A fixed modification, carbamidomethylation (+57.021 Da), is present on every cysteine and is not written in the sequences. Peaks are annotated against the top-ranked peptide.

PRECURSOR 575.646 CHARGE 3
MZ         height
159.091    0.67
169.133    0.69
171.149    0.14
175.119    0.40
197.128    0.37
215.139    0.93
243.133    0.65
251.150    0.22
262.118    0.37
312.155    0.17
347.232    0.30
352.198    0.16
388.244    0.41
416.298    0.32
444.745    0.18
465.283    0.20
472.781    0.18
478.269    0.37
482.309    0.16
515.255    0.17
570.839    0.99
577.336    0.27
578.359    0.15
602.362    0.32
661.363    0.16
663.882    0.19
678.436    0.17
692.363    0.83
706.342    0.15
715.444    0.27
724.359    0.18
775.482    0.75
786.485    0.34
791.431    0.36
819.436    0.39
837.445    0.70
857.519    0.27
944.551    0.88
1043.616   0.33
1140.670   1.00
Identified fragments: 197.128 -> b2-18; 215.139 -> b2; 312.155 -> internal-PVD; 347.232 -> y3; 352.198 -> internal-TLH; 444.745 -> y8^2+; 465.283 -> b4; 478.269 -> y4; 577.336 -> y5; 578.359 -> b5; 692.363 -> y6; 724.359 -> b14-18^2+; 791.431 -> y7; 819.436 -> b8-18; 837.445 -> b8
Leading candidate: ITLHLDSGPVDVMSLK
Confidence in the match: very high, 99%
Elemental formula: C76H129N19O24S | Bond coverage: 9 of 15 | Protein: Oligopeptide ABC transporter, ATP-binding protein (SPO0703, Q5LVJ8) | Residues: 69-84 | Organism: Ruegeria pomeroyi
Probably co-isolated: LEASWPVSAALADKLR, charge 3, m/z 576.32; its peaks: 175.119 -> y1; 243.133 -> b2; 416.298 -> y3; 602.362 -> y5; 715.444 -> y6; 786.485 -> y7; 857.519 -> y8; 944.551 -> y9; 1043.616 -> y10; 1140.670 -> y11

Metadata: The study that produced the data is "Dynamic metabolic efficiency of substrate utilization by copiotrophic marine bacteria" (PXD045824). Species listed for the study: Alteromonas macleodii and Ruegeria pomeroyi DSS-3. Conditions of this sample: strain: DSS-3; material: cells; medium: acetate. Protease used: trypsin. Spectrometer: Orbitrap Fusion.